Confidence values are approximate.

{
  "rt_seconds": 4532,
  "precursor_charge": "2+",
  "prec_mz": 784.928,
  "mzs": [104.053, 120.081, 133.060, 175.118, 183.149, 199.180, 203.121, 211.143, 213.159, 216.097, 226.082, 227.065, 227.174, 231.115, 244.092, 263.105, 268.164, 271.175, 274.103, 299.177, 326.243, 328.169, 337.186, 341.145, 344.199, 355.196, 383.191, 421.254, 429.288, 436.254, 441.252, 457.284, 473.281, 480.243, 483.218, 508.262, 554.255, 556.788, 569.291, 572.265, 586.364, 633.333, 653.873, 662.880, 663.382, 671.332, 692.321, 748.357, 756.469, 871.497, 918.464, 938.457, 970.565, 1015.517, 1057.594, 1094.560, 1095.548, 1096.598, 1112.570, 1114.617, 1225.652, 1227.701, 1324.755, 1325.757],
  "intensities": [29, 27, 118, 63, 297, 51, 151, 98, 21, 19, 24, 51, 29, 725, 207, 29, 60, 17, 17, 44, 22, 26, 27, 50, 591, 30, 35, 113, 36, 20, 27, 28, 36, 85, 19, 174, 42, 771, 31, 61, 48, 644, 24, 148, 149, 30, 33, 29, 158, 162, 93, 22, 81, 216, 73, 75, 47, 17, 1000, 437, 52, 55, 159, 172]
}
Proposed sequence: MVIIPPGLDPDVFR
Estimated confidence: secure
Modifications: none | Molecular formula: C73H117N17O19S | Intensity explained: 68% | Bonds covered: 9 of 13 | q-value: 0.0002 | Neutral mass: 1567.841 Da | Order taken from the database: M1-V2, G7-L8, P10-D11, V12-F13
Fragment matches: 175.12 y1+, 421.25 y3+, 633.33 y5+, 748.36 y6+, 918.46 y8+, 1015.52 y9+, 508.26 y9++, 1112.57 y10+, 556.79 y10++, 1225.65 y11+, 231.12 b2+, 344.20 b3+, 457.28 b4+, 1094.56 y10-H2O+, 1095.55 y10-NH3+, 203.12 a2+, 429.29 a4+, 183.15 IP-CO internal, 199.18 II-CO internal, 211.14 IP internal, 213.16 VI internal, 227.17 II internal, 268.16 PGL internal, 326.24 VII internal, 383.19 PGLD internal, 480.24 PPGLD internal, 104.05 M immonium, 120.08 F immonium

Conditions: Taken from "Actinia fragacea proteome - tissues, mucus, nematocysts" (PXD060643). The material is from Actinia fragacea. Conditions of this sample: material: nematocysts; extract: SDT buffer protein extract, trypsin digest. Protease used: trypsin. The mass spectrometer used for acquisition was Q Exactive HF.